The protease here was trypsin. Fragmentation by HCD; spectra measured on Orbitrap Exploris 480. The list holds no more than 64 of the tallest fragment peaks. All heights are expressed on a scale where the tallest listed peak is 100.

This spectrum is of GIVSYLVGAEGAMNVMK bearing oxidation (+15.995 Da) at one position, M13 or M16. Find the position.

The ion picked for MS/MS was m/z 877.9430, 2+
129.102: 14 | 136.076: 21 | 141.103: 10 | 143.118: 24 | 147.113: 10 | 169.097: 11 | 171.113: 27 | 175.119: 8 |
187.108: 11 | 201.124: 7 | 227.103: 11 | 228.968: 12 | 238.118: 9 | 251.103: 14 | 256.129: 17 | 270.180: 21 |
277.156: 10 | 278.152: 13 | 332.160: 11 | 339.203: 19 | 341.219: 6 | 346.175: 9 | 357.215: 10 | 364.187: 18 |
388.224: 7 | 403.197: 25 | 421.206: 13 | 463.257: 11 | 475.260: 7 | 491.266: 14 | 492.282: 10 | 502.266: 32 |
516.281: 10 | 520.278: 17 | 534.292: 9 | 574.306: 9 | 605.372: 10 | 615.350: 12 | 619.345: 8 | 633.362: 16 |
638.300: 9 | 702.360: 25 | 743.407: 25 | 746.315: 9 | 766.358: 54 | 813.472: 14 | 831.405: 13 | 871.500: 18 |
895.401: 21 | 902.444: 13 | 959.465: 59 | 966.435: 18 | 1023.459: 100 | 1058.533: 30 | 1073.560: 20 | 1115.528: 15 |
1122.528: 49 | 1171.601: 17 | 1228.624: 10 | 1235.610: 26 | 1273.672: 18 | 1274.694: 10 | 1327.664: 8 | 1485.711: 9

The modification is placed on M13, which gives GIVSYLVGAEGAM[Oxidation]NVMK. The fragment evidence, y(2)+ at 278.152 and y(4)+ at 491.266, agrees with M13 but not with M16.

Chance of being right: 99%
Matched peaks: 1023.459 y(10)+, 959.465 y(10)-CH4SO+, 766.358 y(7)+, 1122.528 y(11)+, 502.266 b(5)-H2O+, 1058.533 y(11)-CH4SO+, 171.113 b(2)+, 1235.610 y(12)+, 702.360 y(7)-CH4SO+, 143.118 a(2)+, 895.401 y(8)+, 136.076 imm(Y), 270.180 b(3)+, 339.203 b(4)-H2O+, 966.435 y(9)+, 364.187 int SYL, 520.278 b(5)+, 633.362 b(6)+, 129.102 y(1)-H2O+, 491.266 y(4)+, 251.103 int SY, 278.152 y(2)+, 831.405 y(8)-CH4SO+, 902.444 y(9)-CH4SO+, 615.350 b(6)-H2O+, 187.108 int VS, 169.097 int VS-H2O, 463.257 int IVSY, 277.156 int YL, 492.282 a(5)+, 357.215 b(4)+, 147.113 y(1)+, 574.306 y(5)-CH4SO+, 638.300 y(5)+, 346.175 int SYL-H2O, 1485.711 y(14)+, 341.219 int LVGA